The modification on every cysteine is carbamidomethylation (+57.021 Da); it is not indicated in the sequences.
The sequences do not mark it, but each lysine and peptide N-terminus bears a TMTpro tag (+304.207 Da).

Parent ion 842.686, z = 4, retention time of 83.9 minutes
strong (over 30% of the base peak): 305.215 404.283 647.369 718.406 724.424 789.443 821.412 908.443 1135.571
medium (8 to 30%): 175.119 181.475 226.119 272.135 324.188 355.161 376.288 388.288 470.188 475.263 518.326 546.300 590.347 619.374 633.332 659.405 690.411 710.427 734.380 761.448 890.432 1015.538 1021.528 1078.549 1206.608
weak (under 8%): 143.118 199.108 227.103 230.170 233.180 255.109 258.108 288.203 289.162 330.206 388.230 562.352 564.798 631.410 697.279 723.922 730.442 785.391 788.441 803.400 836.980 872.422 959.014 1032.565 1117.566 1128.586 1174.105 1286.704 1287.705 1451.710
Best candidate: VNEAAPEKPQEDSGTAGGISSTSASVNR
P(correct): 99%
Mods: only the fixed ones
Calculated mass: 3366.7149 Da
Share of listed intensity explained: 84%
Protein: E3 ubiquitin-protein ligase UBR4 (Ubr4, A2AN08)
Species: Mus musculus
Precursor neutral mass: 3366.715 Da
Assigned peaks: [(908.443, "y(9)"), (724.424, "b(8)++"), (789.443, "b(5)"), (647.369, "b(3)"), (718.406, "b(4)"), (1135.571, "y(12)"), (821.412, "y(8)"), (404.283, "b(1)"), (305.215, "cleaved tag"), (633.332, "y(6)"), (659.405, "internal-PEK"), (518.326, "b(2)"), (734.380, "y(7)"), (475.263, "y(4)"), (546.300, "y(5)"), (175.119, "y(1)"), (1078.549, "y(11)"), (226.119, "internal-PQ"), (470.188, "internal-PQED"), (1206.608, "y(13)"), (355.161, "internal-PQE"), (272.135, "y(2)-NH3"), (1021.528, "y(10)"), (376.288, "a(1)"), (1015.538, "b(7)"), (890.432, "y(9)-H2O"), (619.374, "a(3)"), (761.448, "a(5)"), (690.411, "a(4)"), (959.014, "b(12)++"), (258.108, "internal-QE"), (1174.105, "b(18)++"), (289.162, "y(2)"), (730.442, "internal-APEK"), (199.108, "internal-PE-CO"), (1451.710, "y(16)"), (227.103, "internal-PE"), (836.980, "b(10)++"), (388.230, "y(3)"), (562.352, "internal-EK"), (1117.566, "y(12)-H2O"), (803.400, "y(8)-H2O")]

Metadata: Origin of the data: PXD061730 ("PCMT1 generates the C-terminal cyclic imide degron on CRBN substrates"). Species listed for the study: Homo sapiens and Mus musculus. Sample conditions: run type: fraction series; material: hippocampus; tmt channels: wild type and Crbn knockout mice (4 each); fraction: 14. Proteins were cut into peptides with trypsin. The instrument was Orbitrap Eclipse, and the fragmentation method was HCD.